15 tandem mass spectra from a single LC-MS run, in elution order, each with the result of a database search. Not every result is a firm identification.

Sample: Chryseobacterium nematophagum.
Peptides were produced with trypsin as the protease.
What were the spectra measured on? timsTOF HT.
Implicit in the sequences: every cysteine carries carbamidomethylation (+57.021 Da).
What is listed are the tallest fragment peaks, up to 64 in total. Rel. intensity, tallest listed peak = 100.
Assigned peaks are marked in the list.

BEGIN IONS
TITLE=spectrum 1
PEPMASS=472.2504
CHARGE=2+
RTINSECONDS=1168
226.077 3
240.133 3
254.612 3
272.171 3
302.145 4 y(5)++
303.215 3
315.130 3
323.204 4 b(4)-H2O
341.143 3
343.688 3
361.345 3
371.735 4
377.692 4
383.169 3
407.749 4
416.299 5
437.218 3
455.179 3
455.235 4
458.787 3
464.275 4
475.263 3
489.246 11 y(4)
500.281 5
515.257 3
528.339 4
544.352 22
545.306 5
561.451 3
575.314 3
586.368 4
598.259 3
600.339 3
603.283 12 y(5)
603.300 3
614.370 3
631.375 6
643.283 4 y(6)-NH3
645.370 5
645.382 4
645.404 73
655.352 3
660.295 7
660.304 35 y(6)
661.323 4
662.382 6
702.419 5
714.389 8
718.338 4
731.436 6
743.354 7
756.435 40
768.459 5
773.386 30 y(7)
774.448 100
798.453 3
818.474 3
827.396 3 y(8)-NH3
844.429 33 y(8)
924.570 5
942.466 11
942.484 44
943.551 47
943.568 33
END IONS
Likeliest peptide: VALGNAQDR - 0.99
PTMs: none
Precursor error: -2.2 ppm

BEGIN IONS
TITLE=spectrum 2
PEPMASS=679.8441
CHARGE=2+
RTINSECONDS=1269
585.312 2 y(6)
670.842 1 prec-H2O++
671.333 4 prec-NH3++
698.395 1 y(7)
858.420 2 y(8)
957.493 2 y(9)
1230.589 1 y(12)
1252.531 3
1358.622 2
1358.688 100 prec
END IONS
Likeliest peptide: KSGEVCLNGPAAR - 0.90
PTMs: only the fixed ones
Precursor error: -2.6 ppm

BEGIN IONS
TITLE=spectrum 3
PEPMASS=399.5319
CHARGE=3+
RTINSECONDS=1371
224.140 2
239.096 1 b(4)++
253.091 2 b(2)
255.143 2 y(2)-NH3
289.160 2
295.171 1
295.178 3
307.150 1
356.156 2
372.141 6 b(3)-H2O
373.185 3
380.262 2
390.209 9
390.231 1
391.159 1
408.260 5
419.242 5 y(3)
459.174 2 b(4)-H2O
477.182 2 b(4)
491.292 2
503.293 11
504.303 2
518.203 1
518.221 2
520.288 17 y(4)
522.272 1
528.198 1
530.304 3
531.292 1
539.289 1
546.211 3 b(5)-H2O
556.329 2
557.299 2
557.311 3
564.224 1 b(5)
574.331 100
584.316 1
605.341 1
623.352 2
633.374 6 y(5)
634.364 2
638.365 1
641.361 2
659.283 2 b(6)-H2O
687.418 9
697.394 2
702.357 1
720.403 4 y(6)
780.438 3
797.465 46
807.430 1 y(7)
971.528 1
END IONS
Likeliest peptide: HDHSSLTFPR - 0.99
PTMs: none
Precursor error: +0.4 ppm

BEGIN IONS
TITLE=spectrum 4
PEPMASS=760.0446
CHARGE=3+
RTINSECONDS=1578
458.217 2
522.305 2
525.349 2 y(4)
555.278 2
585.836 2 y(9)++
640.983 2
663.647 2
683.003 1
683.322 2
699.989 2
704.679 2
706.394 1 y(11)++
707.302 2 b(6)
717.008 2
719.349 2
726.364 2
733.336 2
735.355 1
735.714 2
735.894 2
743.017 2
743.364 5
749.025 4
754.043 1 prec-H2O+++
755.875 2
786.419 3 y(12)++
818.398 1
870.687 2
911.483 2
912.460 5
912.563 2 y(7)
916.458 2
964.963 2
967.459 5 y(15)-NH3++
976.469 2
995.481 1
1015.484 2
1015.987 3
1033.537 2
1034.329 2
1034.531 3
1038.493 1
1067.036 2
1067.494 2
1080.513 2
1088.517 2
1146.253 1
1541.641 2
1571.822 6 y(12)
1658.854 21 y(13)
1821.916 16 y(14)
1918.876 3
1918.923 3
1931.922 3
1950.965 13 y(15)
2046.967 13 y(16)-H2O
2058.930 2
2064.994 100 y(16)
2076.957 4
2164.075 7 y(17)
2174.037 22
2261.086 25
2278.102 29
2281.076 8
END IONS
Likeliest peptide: NVNEYSCQLEEIHHIHKK - 0.99
PTMs: only the fixed ones
Precursor error: +7.0 ppm

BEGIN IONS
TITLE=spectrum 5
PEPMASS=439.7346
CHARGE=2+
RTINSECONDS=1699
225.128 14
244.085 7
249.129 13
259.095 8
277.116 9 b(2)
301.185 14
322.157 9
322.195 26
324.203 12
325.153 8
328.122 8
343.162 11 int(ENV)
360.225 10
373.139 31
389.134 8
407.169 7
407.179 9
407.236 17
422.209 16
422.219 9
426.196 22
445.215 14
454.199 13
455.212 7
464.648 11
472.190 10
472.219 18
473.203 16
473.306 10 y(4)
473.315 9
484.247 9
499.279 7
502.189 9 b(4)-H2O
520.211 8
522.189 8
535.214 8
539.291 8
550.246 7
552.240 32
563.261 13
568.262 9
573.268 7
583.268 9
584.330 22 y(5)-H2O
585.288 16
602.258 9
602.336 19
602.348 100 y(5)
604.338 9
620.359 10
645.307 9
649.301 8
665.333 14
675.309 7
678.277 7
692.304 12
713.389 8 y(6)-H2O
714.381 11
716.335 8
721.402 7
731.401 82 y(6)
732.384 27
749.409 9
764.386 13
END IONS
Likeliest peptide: FEENVLK - 0.95
PTMs: none
Precursor error: +0.1 ppm

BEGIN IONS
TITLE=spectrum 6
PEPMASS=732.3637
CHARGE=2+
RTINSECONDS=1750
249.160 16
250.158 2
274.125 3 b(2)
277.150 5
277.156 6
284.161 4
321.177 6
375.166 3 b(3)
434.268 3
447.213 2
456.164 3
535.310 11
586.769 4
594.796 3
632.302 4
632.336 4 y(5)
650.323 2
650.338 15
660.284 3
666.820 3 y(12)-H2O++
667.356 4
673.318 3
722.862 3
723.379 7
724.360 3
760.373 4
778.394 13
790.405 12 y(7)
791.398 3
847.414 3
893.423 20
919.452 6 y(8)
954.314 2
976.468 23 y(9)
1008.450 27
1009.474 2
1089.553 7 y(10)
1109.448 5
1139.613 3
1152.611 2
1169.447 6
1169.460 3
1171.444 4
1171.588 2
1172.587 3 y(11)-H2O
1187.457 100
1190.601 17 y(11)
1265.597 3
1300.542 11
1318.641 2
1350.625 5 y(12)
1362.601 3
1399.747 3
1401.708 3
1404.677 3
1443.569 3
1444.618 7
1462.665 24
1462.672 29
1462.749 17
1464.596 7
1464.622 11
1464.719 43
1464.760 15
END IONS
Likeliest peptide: LCTIGEGTSEIQR - 0.90
PTMs: only the fixed ones
Precursor error: +2.9 ppm

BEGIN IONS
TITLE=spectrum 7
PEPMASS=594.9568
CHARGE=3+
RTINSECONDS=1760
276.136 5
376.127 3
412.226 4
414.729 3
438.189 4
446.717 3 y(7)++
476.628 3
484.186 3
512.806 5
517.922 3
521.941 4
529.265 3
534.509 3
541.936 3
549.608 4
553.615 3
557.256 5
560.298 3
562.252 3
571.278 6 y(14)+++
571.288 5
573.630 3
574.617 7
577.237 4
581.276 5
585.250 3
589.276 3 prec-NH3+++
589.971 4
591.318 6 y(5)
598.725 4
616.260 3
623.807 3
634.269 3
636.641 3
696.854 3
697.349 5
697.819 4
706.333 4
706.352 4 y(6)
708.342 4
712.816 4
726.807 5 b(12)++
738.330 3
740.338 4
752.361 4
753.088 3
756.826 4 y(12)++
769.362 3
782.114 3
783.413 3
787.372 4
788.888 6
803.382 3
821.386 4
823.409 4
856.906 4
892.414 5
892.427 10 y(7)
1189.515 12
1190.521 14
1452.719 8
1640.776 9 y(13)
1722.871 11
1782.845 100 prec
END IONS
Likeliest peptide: AAKDETM(+15.99)KWDMELAK - 0.90
PTMs: oxidation on M7
Precursor error: +8.8 ppm

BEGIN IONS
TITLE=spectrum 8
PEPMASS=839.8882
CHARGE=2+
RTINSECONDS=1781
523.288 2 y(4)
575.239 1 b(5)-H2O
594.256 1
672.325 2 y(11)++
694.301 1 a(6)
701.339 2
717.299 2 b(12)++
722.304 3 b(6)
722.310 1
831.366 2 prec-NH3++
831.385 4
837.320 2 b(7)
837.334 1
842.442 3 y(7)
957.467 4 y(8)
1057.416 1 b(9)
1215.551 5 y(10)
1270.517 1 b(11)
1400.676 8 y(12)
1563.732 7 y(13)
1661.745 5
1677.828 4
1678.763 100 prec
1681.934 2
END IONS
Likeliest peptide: DYGKEEDGYVNYVK - 0.99
PTMs: none
Precursor error: +5.7 ppm

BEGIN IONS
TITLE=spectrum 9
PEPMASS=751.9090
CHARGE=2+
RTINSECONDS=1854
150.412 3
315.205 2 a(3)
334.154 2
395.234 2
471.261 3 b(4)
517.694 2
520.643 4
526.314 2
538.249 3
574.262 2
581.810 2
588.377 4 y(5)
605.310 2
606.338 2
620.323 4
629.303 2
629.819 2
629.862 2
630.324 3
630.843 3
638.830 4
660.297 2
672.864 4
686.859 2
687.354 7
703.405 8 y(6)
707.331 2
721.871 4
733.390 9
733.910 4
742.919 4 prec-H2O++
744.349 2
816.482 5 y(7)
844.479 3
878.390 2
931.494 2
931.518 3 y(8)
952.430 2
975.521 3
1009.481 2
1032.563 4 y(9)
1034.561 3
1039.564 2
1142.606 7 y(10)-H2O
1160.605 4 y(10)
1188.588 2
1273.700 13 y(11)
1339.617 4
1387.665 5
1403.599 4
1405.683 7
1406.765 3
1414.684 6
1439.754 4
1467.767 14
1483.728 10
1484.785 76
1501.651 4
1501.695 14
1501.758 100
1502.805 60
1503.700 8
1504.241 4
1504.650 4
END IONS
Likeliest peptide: QTLQTDIDAEIKK - 0.90
PTMs: none
Precursor error: +3.1 ppm

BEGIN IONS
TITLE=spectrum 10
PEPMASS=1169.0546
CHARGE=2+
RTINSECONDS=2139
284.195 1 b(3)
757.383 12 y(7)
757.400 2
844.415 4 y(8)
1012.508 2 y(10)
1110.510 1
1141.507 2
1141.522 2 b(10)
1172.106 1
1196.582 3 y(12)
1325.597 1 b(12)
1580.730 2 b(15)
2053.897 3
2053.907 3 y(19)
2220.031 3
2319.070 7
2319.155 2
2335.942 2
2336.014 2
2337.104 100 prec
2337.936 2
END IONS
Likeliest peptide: GILYYNDSTNPSPASPPTASER - 0.60; other - 0.40

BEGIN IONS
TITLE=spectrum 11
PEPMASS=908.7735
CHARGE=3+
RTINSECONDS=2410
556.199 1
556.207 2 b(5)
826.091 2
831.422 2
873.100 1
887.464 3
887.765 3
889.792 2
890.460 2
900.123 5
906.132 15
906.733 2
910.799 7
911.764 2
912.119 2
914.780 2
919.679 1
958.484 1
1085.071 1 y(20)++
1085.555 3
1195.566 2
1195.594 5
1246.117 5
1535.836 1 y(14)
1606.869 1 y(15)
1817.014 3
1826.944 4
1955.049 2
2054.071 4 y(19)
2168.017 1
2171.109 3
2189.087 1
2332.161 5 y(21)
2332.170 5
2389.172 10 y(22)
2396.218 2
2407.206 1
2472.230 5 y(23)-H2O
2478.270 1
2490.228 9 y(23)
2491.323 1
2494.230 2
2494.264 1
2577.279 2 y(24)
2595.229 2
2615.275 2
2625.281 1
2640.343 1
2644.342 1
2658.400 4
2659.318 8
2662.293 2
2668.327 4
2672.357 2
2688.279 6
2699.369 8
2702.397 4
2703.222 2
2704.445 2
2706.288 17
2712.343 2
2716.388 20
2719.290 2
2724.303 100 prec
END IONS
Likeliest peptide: M(+15.99)STGYDGNIYATSNAGNQFLQISKK - 0.90
PTMs: oxidation on M1
Precursor error: +4.6 ppm

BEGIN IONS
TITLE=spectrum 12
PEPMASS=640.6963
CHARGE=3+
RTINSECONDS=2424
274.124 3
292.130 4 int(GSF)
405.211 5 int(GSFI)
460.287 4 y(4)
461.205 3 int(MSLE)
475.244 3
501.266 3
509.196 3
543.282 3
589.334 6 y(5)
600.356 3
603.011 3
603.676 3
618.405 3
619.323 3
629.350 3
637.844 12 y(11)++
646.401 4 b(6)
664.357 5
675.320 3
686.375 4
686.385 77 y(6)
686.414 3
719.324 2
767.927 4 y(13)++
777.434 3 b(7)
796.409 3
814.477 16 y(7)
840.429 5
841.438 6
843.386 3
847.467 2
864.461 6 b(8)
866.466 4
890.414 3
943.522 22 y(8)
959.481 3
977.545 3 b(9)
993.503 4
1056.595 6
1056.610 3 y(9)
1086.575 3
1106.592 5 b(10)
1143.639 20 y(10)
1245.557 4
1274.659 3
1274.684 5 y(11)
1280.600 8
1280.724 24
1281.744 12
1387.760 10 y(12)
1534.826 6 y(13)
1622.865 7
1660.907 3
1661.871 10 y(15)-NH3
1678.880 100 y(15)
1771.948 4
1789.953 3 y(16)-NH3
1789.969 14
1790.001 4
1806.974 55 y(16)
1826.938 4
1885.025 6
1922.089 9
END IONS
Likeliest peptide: LKGSFIMSLEKPETIAR - 0.99
PTMs: none
Precursor error: +6.3 ppm

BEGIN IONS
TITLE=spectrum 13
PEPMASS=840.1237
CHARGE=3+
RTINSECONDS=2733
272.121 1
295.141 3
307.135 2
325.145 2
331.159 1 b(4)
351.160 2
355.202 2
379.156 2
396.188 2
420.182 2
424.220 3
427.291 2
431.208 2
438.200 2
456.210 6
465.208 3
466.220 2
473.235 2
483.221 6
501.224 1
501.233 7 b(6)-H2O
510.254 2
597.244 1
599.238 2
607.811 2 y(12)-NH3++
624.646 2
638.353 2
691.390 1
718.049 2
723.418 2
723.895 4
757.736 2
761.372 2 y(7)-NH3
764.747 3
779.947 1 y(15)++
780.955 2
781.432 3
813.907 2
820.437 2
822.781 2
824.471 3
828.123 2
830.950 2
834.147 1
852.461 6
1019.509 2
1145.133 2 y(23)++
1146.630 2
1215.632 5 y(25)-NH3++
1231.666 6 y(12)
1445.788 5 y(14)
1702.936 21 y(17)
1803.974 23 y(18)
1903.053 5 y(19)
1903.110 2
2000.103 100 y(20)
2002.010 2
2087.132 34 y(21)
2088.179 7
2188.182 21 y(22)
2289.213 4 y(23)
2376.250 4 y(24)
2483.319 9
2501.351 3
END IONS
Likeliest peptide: AASTTSPVTGSITIPATALSGATRMR - 0.90
PTMs: none
Precursor error: +10.8 ppm

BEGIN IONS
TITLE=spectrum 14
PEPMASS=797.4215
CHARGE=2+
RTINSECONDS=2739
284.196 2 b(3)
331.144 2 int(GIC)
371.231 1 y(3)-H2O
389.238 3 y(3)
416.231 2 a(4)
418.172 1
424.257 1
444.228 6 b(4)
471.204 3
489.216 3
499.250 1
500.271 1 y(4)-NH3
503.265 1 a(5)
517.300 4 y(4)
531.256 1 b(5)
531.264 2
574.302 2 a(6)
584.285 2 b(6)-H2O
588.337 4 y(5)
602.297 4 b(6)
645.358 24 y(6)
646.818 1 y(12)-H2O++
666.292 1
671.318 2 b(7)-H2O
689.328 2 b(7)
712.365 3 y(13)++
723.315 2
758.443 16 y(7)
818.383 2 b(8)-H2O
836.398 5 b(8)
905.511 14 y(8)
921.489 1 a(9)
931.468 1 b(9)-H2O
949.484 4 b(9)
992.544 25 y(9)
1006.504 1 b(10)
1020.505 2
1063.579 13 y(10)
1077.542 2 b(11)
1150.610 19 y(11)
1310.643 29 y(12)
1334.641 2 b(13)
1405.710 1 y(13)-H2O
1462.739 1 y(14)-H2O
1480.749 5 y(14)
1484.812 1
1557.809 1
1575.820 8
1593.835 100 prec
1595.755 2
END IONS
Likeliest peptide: IGICSASFLGAQEIK - 0.99
PTMs: only the fixed ones
Precursor error: +3.3 ppm

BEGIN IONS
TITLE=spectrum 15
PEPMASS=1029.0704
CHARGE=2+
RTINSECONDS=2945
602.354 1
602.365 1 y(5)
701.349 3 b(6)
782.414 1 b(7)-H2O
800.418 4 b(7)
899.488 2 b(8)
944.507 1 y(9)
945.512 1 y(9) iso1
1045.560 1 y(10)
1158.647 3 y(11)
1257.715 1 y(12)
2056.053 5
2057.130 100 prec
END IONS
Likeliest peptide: SKDIEQVVITGVADIAKDR - 0.90
PTMs: none
Precursor error: +4.8 ppm